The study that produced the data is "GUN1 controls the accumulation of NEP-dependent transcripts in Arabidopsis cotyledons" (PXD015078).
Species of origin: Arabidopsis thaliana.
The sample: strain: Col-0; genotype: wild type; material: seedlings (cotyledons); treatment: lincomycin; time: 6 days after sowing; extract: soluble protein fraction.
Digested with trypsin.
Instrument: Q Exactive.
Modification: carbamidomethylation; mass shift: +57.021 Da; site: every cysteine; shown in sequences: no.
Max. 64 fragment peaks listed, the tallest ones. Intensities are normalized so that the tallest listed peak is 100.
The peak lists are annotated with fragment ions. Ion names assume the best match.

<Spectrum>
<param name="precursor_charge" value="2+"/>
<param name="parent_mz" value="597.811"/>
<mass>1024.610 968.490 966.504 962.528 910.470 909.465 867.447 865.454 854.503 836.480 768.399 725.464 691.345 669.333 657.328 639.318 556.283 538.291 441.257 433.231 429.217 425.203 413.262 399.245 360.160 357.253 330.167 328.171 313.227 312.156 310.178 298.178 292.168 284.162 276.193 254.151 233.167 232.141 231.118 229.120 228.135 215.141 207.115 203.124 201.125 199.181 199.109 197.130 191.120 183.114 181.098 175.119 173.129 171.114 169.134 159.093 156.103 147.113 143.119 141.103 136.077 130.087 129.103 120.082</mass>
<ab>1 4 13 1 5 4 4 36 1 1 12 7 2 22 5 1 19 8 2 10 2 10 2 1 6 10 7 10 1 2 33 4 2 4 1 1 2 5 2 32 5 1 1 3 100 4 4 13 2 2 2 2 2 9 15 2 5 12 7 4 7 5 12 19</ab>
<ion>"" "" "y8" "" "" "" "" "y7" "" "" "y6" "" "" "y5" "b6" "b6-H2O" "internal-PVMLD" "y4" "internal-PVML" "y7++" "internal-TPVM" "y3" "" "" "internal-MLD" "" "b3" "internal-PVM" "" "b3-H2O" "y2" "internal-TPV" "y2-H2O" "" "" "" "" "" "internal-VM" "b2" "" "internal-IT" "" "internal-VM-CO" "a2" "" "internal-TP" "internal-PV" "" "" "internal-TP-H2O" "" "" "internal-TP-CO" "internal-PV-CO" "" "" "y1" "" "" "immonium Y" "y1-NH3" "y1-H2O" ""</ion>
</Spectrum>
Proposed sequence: DITPVMLDYK
Confidence: 99%
Molecular formula: C54H87N11O17S
Theoretical neutral mass: 1193.6002 Da
Matched intensity: 78%
Residues the ladder does not order: D1-I2